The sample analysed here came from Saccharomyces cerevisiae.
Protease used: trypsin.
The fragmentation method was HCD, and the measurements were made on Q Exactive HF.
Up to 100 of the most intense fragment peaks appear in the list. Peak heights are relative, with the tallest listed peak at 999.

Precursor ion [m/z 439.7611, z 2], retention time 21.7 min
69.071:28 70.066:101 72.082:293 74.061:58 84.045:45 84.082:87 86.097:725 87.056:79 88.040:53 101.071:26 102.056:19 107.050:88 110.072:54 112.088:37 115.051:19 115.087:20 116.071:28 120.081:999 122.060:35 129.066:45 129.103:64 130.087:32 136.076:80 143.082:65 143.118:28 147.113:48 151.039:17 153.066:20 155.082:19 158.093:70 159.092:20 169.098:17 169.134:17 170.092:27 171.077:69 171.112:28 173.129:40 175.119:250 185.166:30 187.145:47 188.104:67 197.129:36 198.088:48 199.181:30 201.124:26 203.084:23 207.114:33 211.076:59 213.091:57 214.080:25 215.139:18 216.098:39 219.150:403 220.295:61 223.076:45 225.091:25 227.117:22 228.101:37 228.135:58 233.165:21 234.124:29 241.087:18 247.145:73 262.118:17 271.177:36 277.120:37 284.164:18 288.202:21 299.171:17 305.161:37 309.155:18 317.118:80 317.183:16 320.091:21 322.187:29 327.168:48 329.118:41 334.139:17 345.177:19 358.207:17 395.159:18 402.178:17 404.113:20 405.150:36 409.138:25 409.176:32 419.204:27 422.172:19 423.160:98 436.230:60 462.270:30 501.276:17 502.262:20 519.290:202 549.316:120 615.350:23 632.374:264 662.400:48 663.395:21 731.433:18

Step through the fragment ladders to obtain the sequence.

Converting the precursor at m/z 439.7611 (2+) to neutral mass gives 877.508 Da.

Starting from water plus a proton (19.018), the y series reads from the C-terminus:
y1 175.119: +156.101 = R
y2 288.202: +113.083 = L/I
y4 462.270: +174.068 = tentatively S + S
y5 519.290: +57.020 = G
y6 632.374: +113.084 = L/I
Mass difference, last y ion to MH+: 246.14 = perhaps F + V (order unknown)

Result: [246.14]LG[174.068]LR, incomplete where a mass is shown. L is written for L/I.

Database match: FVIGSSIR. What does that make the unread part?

FV weighs 246.137, for the gap of 246.14.
SS weighs 174.064, for the gap of 174.068.
The peptide's calculated mass is 877.502 Da.

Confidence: 99%
Assignments: 120.081 -> imm F; 86.097 -> imm L/I; 219.150 -> a2; 72.082 -> imm V; 632.374 -> y6; 175.119 -> y1; 519.290 -> y5; 247.145 -> b2; 158.093 -> y1-NH3; 173.129 -> int. SI-CO; 112.088 -> imm R-NH3; 271.177 -> y2-NH3; 462.270 -> y4; 171.112 -> int. IG; 143.118 -> int. IG-CO; 201.124 -> int. SI; 615.350 -> y6-NH3; 288.202 -> y2; 502.262 -> y5-NH3; 345.177 -> int. IGSS; 501.276 -> y5-H2O; 358.207 -> y3-NH3